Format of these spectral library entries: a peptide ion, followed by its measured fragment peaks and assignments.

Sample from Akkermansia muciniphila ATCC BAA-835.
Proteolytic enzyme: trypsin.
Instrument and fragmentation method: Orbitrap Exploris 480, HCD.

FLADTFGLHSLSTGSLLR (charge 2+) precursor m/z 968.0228
107.5611, 6; 107.6169, 12; 107.6726, 5; 110.0713, 10 <H immonium>; 118.9589, 3; 120.0806, 20 <F immonium>; 129.1022, 17; 136.0750, 3; 175.1189, 23 <y1>; 233.1648, 32 <a2>;
249.1223, 4 <int. TF>; 261.1598, 26 <b2>; 270.1075, 4 <int. ADT-18>; 271.1763, 3 <y2-17>; 288.1179, 5 <int. ADT>; 288.2016, 4 <y2>; 300.1534, 3 <int. LAD>; 332.1976, 8 <b3>; 421.1671, 3; 447.2242, 10 <b4>;
503.2494, 4; 520.2712, 4; 526.7900, 4; 530.2642, 7 <b5-18>; 535.8015, 14 <y10^2>; 545.3411, 12 <y5>; 548.2729, 12 <b5>; 605.2917, 6; 617.3084, 4; 620.8541, 10 <y12^2>;
621.3646, 7; 646.3889, 13 <y6>; 647.3831, 4; 649.3298, 3; 667.3371, 4; 677.3280, 3 <b6-18>; 694.3887, 13 <y13^2>; 695.3508, 4; 707.3422, 4; 733.4201, 37 <y7>;
734.4090, 8; 735.8959, 4; 736.4060, 6 <y14-17^2>; 744.9127, 30 <y14^2>; 745.4128, 34 <y14^2 iso1>; 752.3642, 10 <b7>; 793.4161, 4 <y15-18^2>; 793.9240, 5 <y15-18^2 iso1>; 802.4255, 15 <y15^2>; 828.9435, 6 <y16-18^2>;
829.4437, 7 <y16-18^2 iso1>; 837.4291, 4; 837.9450, 32 <y16^2>; 838.4460, 44 <y16^2 iso1>; 846.5044, 27 <y8>; 848.4522, 4; 865.4503, 7 <b8>; 893.4708, 6; 894.4810, 14 <y17^2>; 913.4438, 3;
915.5090, 4; 931.4186, 4; 933.5382, 81 <y9>; 942.4385, 3; 946.5039, 6; 950.0064, 4; 950.5031, 10; 951.0223, 6; 953.4880, 3; 959.0159, 28 <parent-18^2>;
959.5155, 46 <parent-17^2>; 962.1529, 4; 962.4892, 3; 974.5039, 7 <a9>; 975.4816, 7; 984.4867, 3 <b9-18>; 1002.5011, 21 <b9>; 1052.5609, 4; 1053.5651, 4 <y10-17>; 1070.5950, 100 <y10>;
1089.5360, 9 <b10>; 1103.5138, 5; 1103.8492, 6; 1104.1836, 6; 1104.5222, 5; 1155.5353, 4; 1155.8690, 4; 1183.6709, 14 <y11>; 1184.6653, 16 <y11 iso1>; 1185.6289, 6;
1202.6228, 6 <b11>; 1240.7019, 61 <y12>; 1289.6437, 4 <b12>; 1387.7722, 24 <y13>; 1488.8146, 9 <y14>; 1489.8152, 10 <y14 iso1>; 1603.8400, 6 <y15>; 1604.8324, 6 <y15 iso1>; 1674.8920, 8 <y16>; 1675.8729, 8
Reliability: 99%

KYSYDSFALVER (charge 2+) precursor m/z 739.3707
101.1072, 7 <a1>; 120.0804, 4 <F immonium>; 129.1021, 100; 136.0754, 11 <Y immonium>; 147.1124, 5; 157.1330, 5; 170.0925, 3; 171.1127, 4; 175.1189, 12 <y1>; 187.1443, 6;
188.1030, 3; 198.0870, 8; 215.1390, 3; 216.0978, 22; 226.1183, 3; 240.1335, 5; 243.1444, 5; 244.0926, 3; 247.1440, 11; 251.1020, 3;
257.1607, 11; 258.1429, 14; 264.1700, 3 <a2>; 274.1552, 6 <b2-18>; 275.1380, 4 <b2-17>; 275.1709, 15; 283.1766, 20; 292.1649, 12 <b2>; 301.1877, 11; 304.1619, 4 <y2>;
311.1714, 22; 329.1815, 20; 332.1082, 4; 379.1970, 4 <b3>; 386.2020, 3 <y3-17>; 390.2006, 6; 396.2597, 4; 397.2472, 3; 403.2310, 5 <y3>; 414.2711, 6;
424.2567, 5; 442.2657, 4; 499.2903, 4 <y4-17>; 500.2869, 3; 514.2655, 3; 516.3203, 5 <y4>; 546.2862, 16; 587.3516, 8 <y5>; 627.3436, 3; 630.3540, 3;
645.3557, 16; 657.2759, 5; 661.3624, 3; 702.3994, 4; 722.3533, 3; 730.3670, 10 <parent-18^2>; 730.8620, 10 <parent-17^2>; 734.4200, 7 <y6>; 750.9095, 5; 759.4282, 7;
759.9290, 8; 773.4542, 14; 807.4421, 3; 808.9577, 4; 809.4692, 5; 821.4530, 28 <y7>; 859.4857, 5; 870.9759, 3; 878.9943, 5; 879.4870, 12;
886.5410, 7; 887.5304, 3; 887.9984, 31; 888.4966, 37; 889.4768, 4; 894.4455, 3; 894.9318, 4; 902.5005, 3; 903.4868, 3; 935.5296, 3;
936.0336, 9; 936.4842, 27 <y8>; 944.5389, 21; 957.5723, 5; 971.5295, 3; 1001.5663, 5; 1002.5405, 8; 1016.4733, 3; 1099.5404, 20 <y9>; 1104.6401, 4;
1115.6260, 3; 1168.5593, 3 <y10-18>; 1169.5634, 3 <y10-18 iso1>; 1186.5743, 74 <y10>; 1188.5637, 11; 1219.6658, 3; 1275.7006, 12; 1331.6626, 3; 1349.6367, 37 <y11>; 1500.8075, 4
Reliability: 99%